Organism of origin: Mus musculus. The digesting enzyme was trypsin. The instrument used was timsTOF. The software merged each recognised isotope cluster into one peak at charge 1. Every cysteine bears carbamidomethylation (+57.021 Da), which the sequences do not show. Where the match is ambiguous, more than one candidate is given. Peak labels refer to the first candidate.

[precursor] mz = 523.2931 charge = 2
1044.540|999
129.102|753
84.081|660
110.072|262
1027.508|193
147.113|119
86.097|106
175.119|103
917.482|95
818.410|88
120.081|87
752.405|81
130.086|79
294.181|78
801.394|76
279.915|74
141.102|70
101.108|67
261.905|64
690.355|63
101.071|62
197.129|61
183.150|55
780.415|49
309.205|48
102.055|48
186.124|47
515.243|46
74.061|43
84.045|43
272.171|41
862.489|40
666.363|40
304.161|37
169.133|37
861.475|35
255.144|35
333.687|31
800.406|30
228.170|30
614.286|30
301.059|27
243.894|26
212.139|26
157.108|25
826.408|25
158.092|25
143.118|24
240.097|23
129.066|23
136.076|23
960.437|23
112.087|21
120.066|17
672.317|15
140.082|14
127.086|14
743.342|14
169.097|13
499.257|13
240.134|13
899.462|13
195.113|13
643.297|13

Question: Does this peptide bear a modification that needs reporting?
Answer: Nope.

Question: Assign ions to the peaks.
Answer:
147.113: y1
294.181: y2
690.355: y6
818.410: y7
917.482: y8
228.170: b2
752.405: b7
899.462: b8
129.102: y1-H2O
130.086: y1-NH3
800.406: y7-H2O
801.394: y7-NH3
101.108: a1
74.061: immonium T
84.045: immonium Q-NH3
84.081: immonium K-NH3
101.071: immonium Q
110.072: immonium H
120.081: immonium F

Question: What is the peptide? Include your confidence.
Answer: KVQSATHFK [confident]